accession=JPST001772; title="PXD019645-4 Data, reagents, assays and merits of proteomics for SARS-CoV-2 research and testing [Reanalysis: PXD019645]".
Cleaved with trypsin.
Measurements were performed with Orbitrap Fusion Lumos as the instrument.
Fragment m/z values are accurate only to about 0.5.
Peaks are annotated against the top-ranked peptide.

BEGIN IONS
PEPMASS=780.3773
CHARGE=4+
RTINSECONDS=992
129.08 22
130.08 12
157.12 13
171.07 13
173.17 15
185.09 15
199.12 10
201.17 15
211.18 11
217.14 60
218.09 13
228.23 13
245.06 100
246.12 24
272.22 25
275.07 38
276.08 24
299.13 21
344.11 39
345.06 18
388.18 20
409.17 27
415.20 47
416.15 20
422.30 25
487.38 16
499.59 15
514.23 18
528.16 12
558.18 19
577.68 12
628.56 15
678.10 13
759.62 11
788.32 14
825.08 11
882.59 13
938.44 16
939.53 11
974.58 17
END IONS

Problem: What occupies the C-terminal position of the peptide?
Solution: Lysine (K).

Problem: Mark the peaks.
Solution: b(2) (245.06) | a(2) (217.14) | b(4) (415.20) | b(3) (344.11) | y(2) (275.07) | y(3) (422.30) | y(1)-18 (129.08) | b(5) (514.23) | y(7) (938.44) | y(10)^2+ (628.56) | b(7) (788.32) | y(13)^2+ (825.08) | y(7) 13C (939.53) | y(12)^2+ (759.62)

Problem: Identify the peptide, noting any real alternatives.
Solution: DEVAVC(+57.02)NLASLALNMYVTSEHTYDFKK (99%)

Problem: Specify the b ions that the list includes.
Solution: b2, b3, b4, b5 and b7.

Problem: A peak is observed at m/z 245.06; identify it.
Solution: m/z 245.06 represents b(2), namely the first 2 residues (DE), charge 1+.

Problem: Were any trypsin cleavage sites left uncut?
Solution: Number missed: 1, directly after K26.